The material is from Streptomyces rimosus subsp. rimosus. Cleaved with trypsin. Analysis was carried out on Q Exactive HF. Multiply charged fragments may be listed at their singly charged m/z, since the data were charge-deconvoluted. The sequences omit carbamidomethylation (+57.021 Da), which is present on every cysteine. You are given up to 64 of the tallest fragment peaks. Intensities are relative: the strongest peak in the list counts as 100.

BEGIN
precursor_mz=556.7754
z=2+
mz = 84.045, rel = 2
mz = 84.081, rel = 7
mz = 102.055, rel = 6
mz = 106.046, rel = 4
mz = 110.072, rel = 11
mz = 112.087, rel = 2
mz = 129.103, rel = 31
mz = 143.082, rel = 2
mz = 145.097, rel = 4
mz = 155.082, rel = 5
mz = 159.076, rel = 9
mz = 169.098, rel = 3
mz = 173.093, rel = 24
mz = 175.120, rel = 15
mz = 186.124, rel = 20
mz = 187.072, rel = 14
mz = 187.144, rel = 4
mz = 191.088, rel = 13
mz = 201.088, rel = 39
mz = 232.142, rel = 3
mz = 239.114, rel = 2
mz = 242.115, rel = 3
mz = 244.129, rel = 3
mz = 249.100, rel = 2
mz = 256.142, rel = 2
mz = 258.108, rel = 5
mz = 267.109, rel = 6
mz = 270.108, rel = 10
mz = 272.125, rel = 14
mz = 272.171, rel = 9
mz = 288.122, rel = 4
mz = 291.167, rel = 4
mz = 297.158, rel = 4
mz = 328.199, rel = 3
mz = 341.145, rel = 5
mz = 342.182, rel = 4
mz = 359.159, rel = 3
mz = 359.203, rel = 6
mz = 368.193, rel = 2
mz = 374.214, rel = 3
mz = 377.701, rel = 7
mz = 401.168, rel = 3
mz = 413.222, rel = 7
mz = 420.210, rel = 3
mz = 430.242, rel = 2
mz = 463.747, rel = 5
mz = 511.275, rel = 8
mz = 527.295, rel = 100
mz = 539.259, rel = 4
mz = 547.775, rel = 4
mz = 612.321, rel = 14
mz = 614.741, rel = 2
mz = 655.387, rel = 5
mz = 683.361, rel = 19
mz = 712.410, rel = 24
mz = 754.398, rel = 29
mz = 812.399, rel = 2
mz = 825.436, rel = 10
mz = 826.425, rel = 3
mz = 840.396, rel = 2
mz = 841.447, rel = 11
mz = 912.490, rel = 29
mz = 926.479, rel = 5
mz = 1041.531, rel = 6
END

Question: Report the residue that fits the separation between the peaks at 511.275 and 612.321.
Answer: With a residue mass of 101.048, threonine (T) matches the gap of 101.046.

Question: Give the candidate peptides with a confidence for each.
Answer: DATAAATHAQR 99%

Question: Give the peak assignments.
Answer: y7 at 754.40, y6 at 683.36, y1 at 175.12, y5 at 612.32, b2 at 187.07, imm. H at 110.07, b3-H2O at 270.11, y8 at 825.44, a2 at 159.08, y4 at 511.28, y7^2 at 377.70, y8^2 at 413.22, b4-H2O at 341.15, y9^2 at 463.75, y9 at 926.48, b3 at 288.12, y6^2 at 342.18, precursor-H2O^2 at 547.78, b4 at 359.16, y3 at 374.21, int(ATA) at 244.13, imm. R-NH3 at 112.09, imm. Q-NH3 at 84.05

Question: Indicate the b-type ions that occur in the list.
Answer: b2, b3 and b4.